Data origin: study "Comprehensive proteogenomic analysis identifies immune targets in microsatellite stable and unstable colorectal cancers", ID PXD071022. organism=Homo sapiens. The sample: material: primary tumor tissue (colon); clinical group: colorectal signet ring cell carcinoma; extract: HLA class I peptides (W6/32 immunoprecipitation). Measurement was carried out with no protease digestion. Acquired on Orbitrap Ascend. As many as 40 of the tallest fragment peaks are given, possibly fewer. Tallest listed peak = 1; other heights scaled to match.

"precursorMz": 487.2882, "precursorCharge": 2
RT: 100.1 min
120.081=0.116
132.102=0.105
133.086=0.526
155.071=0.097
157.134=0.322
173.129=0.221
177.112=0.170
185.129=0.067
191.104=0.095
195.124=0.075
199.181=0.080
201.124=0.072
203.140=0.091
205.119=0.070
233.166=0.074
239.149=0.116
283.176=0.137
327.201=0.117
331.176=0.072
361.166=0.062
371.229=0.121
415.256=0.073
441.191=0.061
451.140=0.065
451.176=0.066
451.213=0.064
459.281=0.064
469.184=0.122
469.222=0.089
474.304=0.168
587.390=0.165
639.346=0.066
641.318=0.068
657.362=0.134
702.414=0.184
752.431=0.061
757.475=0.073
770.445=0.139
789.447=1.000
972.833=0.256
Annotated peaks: 157.134 is a2, 185.129 is b2, 205.119 is y2, 474.304 is y4, 587.390 is y5, 702.414 is y6, 752.431 is b7-NH3, 789.447 is y7
Interpretation: ALSDILRSV
Conf.: 99%
Modifications: none
Elemental formula: C42H76N12O14
Bond coverage: 5 of 8
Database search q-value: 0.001
Protein match: Protein FAM83E (FAM83E, Q2M2I3)
Protein's organism: Homo sapiens
Observed mass: 972.562 Da